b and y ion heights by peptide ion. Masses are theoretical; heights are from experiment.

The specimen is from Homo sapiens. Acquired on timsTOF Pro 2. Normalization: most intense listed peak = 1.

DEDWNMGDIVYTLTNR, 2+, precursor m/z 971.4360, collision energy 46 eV
289.162=0.47 = y2
390.210=0.59 = y3
503.294=0.32 = y4
604.341=0.37 = y5
660.226=0.32 = b5
791.266=0.57 = b6
866.473=0.29 = y7
963.315=0.40 = b8
979.557=1.00 = y8
1094.584=0.44 = y9
1282.646=0.14 = y11

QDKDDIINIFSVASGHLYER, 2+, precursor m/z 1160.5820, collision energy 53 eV
487.215=0.52 = b4
715.326=0.44 = b6
828.410=0.65 = b7
861.421=0.36 = y7
932.458=1.00 = y8
1031.527=0.65 = y9
1118.559=0.42 = y10
1265.627=0.16 = y11

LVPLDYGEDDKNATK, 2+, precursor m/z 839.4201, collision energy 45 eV
310.213=0.50 = b3
433.241=0.71 = y4
561.336=0.30 = y5
676.362=0.57 = y6
791.389=0.42 = y7
920.432=0.22 = y8
977.453=1.00 = y9
1140.517=0.33 = y10
1255.544=0.74 = y11
1368.628=0.66 = y12
1465.681=0.24 = y13

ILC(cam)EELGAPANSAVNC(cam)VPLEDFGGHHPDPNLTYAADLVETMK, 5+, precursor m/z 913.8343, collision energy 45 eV
379.201=0.41 = y3
387.206=0.88 = b3
489.252=0.81 = y9(2+)
508.244=0.64 = y4
516.249=0.77 = b4
607.312=0.37 = y5
645.291=0.52 = b5
720.396=0.49 = y6
758.375=0.75 = b6
783.398=0.55 = y14(2+)
815.397=0.36 = b7
835.423=1.00 = y7
886.434=0.67 = b8
906.460=0.60 = y8
977.497=0.70 = y9
1054.524=0.33 = b10
1083.518=0.55 = y20(2+)
1140.561=0.29 = y10
1384.155=0.56 = y25(2+)

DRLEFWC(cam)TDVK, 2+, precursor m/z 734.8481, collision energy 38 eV
246.181=0.73 = y2
361.208=0.88 = y3
462.256=0.53 = y4
514.262=0.66 = b4
622.286=0.54 = y5
661.330=0.66 = b5
808.366=0.67 = y6
847.410=0.98 = b6
1007.440=0.98 = b7
1197.561=0.19 = y9
1223.515=1.00 = b9
1322.583=0.41 = b10

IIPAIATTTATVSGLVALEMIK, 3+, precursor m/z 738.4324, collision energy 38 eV
324.228=0.75 = b3
391.237=1.00 = y3
520.280=0.48 = y4
530.807=0.93 = y10(2+)
579.386=0.83 = b6
633.364=0.61 = y5
704.401=0.81 = y6
803.470=0.79 = y7
916.554=0.48 = y8
953.567=0.42 = b10
973.575=0.83 = y9
994.061=0.47 = y20(2+)
1054.614=0.21 = b11
1060.607=0.60 = y10
1159.676=0.09 = y11
1260.723=0.76 = y12

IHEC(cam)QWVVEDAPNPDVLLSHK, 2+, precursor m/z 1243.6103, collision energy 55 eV
371.204=0.52 = y3
380.193=1.00 = b3
484.288=0.72 = y4
597.372=0.30 = y5
668.282=0.41 = b5
696.440=0.65 = y6
811.467=0.38 = y7
854.361=0.67 = b6
908.520=0.70 = y8
953.430=0.73 = b7
1052.498=0.63 = b8
1119.616=0.40 = y10
1181.541=0.74 = b9
1190.653=0.22 = y11
1296.568=0.21 = b10

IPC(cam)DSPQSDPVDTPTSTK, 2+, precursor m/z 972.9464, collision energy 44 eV
371.175=0.91 = b3
634.341=0.79 = y6
798.345=0.52 = b7
885.377=0.69 = b8
945.489=0.54 = y9
1000.404=1.00 = b9
1275.606=0.85 = y12
1311.552=0.86 = b12
1412.600=0.23 = b13

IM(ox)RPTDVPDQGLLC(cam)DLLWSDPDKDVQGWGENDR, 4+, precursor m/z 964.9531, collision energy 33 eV
463.742=0.71 = b8(2+)
590.253=0.16 = y5
670.337=0.20 = b12(2+)
726.879=0.39 = b13(2+)
815.858=1.00 = y14(2+)
829.424=0.34 = b7
859.374=0.79 = y15(2+)
952.414=0.56 = y16(2+)
1123.011=0.38 = y19(2+)
1203.027=0.60 = y20(2+)
1259.569=0.39 = y21(2+)
1344.622=0.31 = y23(2+)

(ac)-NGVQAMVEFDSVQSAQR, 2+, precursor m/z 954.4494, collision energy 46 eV
374.215=1.00 = y3
461.247=0.78 = y4
871.398=0.19 = b8
1037.501=0.49 = y9
1166.544=0.29 = y10
1265.612=0.42 = y11
1396.653=0.15 = y12

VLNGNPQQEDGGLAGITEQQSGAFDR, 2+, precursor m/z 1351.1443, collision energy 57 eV
565.273=0.22 = y5
652.305=0.93 = y6
780.363=0.82 = y7
908.422=1.00 = y8
980.480=0.72 = b9
1037.465=0.42 = y9
1095.506=0.32 = b10
1209.549=0.08 = b12
1393.671=0.10 = b14

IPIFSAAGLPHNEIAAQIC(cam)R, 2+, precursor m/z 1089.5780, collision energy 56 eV
448.234=0.83 = y3
471.297=0.81 = b4
558.329=0.48 = b5
576.292=0.61 = y4
629.366=0.84 = b6
647.329=0.32 = y5
700.403=1.00 = b7
718.366=0.36 = y6
757.424=0.62 = b8
831.451=0.69 = y7
870.508=0.90 = b9
960.493=0.30 = y8
1074.536=0.59 = y9
1211.595=0.08 = y10
1308.648=0.46 = y11
1421.732=0.29 = y12

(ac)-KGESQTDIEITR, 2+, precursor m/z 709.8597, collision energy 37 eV
175.119=0.66 = y1
276.167=0.41 = y2
389.251=0.35 = y3
518.293=0.47 = y4
631.377=1.00 = y5
746.404=0.56 = y6
847.452=0.54 = y7
975.511=0.29 = y8
1030.469=0.08 = b9
1062.543=0.42 = y9
1191.585=0.41 = y10
1244.600=0.35 = b11
1248.607=0.30 = y11

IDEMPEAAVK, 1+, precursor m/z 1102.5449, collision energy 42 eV
229.118=0.67 = b2
614.351=1.00 = y6
745.391=0.77 = y7
857.371=0.40 = b8
956.439=0.42 = b9
989.461=0.30 = y9